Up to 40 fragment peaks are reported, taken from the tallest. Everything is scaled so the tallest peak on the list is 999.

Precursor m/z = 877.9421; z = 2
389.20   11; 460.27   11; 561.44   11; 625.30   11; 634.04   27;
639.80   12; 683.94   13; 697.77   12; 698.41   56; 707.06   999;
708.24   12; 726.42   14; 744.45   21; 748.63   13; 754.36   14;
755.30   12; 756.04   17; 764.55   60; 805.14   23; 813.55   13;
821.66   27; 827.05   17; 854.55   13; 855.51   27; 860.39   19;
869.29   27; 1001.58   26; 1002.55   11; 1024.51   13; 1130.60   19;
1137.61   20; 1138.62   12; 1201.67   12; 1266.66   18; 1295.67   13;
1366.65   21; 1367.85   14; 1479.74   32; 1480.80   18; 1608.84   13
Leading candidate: INDPNAEEQRQALEK - firm
Theoretical neutral mass: 1753.8595 Da
Error: +5.8 ppm
Intensity explained: 75%
Backbone bonds with an ion: 9 of 14
From protein: Chaperone protein ClpB (clpB, A0A1E7YLA4)
Residues: 149-163
Taxon: Acidithiobacillus caldus
Precursor neutral mass: 1753.870 Da
Stretches of unproven order: P4-E7, E8-Q9, R10-Q11
Identified fragments:
707.06 y12++
764.55 y13++
1479.74 b13+
821.66 y14++
855.51 y7-NH3+
1001.58 y8+
805.14 b14++
744.45 y6+
1366.65 b12+
1480.80 b13+ iso1
754.36 b7+
1295.67 b11+
1002.55 y8+ iso1
460.27 y4+

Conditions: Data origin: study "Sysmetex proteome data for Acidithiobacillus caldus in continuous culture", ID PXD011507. Taxonomy: Acidithiobacillus caldus. Conditions of this sample: strain: DSM 8584; genome: GCF_000175575.2; setting: axenic continuous culture, 38 °C; medium: Mackintosh basal salt medium with 5 mM potassium tetrathionate, pH 2.0. Proteolysis was carried out with trypsin. MS2 spectra: CID, acquired on LTQ Orbitrap Elite. The fragment scans are low resolution (about ±0.5 m/z).